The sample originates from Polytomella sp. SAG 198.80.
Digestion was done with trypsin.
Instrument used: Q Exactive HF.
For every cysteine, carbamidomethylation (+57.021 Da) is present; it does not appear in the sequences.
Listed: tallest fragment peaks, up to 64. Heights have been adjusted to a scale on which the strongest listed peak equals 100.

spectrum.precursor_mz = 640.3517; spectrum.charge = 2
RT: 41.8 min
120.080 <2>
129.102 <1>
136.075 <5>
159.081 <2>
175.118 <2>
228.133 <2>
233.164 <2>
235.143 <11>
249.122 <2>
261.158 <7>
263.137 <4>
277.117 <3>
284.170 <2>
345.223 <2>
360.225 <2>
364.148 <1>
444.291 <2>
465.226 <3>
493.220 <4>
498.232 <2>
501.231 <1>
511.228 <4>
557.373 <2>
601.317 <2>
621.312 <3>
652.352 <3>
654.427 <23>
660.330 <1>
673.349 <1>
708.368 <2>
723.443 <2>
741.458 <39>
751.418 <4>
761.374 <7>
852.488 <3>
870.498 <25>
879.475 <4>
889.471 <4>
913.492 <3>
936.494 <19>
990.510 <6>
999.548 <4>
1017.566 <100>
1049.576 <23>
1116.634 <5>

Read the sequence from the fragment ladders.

Precursor m/z 640.3517 at 2+ works out to 1278.689 Da neutral mass.

We read the y series from the C-terminus, starting from water plus a proton (19.018):
y1 175.118: +156.100 = R
y3 345.223: +170.105 = perhaps A + V, or G + L/I (order unknown)
y4 444.291: +99.068 = V
y5 557.373: +113.082 = L/I
y6 654.427: +97.054 = P
y7 741.458: +87.031 = S
y8 870.498: +129.040 = E
y9 1017.566: +147.068 = F
y10 1116.634: +99.068 = V
MH+ minus the last y ion: 163.06 = Y

Combined: YVFESPLV<170.105>R. These steps give only the mass of each gap. L = Leu or Ile.

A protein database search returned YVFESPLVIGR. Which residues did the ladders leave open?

IG weighs 170.106, for the gap of 170.105.
Its calculated mass is 1278.697 Da, and the precursor gives 1278.689.

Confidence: confident
What each peak is: {"175.12": "y1", "345.22": "y3", "444.29": "y4", "557.37": "y5", "654.43": "y6", "741.46": "y7", "870.50": "y8", "1017.57": "y9", "1116.63": "y10", "263.14": "b2", "723.44": "y7-18", "852.49": "y8-18", "999.55": "y9-18", "235.14": "a2", "249.12": "internal FE-28", "277.12": "internal FE", "364.15": "internal FES", "120.08": "F immonium", "136.08": "Y immonium"}